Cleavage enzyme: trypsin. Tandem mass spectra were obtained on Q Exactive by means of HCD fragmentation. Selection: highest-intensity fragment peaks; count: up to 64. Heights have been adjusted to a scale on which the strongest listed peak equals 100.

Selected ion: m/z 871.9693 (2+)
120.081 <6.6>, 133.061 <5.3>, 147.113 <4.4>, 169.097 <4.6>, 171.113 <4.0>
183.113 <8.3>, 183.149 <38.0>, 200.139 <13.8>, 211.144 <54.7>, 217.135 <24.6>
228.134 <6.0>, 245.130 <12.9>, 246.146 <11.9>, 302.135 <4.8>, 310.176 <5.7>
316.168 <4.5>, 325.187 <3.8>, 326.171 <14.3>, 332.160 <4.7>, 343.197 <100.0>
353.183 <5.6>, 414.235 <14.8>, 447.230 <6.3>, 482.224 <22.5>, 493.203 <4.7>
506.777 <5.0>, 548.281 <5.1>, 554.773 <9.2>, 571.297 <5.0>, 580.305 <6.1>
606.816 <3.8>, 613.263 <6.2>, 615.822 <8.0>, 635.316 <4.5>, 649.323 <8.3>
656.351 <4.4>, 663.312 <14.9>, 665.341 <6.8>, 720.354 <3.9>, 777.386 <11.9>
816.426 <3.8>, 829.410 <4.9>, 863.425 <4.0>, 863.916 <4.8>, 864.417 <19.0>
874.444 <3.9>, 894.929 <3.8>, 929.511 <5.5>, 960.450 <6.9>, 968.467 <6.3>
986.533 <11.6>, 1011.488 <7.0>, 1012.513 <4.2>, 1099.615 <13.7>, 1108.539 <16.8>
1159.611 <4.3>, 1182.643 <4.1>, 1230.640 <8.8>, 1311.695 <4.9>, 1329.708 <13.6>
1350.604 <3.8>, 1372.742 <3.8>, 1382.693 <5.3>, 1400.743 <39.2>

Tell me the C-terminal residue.
Asparagine [N].

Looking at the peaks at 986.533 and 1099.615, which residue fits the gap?
The two peaks differ by 113.082; this matches leucine or isoleucine (L/I), residue mass 113.084.

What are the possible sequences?
VAPEEHPILLTEAPLN, probability 0.99

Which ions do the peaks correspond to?
133.061	y1+
171.113	b2+
228.134	y2-H2O+
246.146	y2+
302.135	internal TEA
325.187	y3-H2O+
326.171	y3-NH3+
343.197	y3+
414.235	y4+
493.203	internal PEEH
635.316	a6+
656.351	b12-H2O++
663.312	b6+
986.533	b9+
1099.615	b10+
1182.643	b11-H2O+
1311.695	b12-H2O+
1329.708	b12+
1372.742	a13+
1400.743	b13+

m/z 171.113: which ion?
Peak m/z 171.113 -> b2+: the first 2 residues (VA), charge 1+.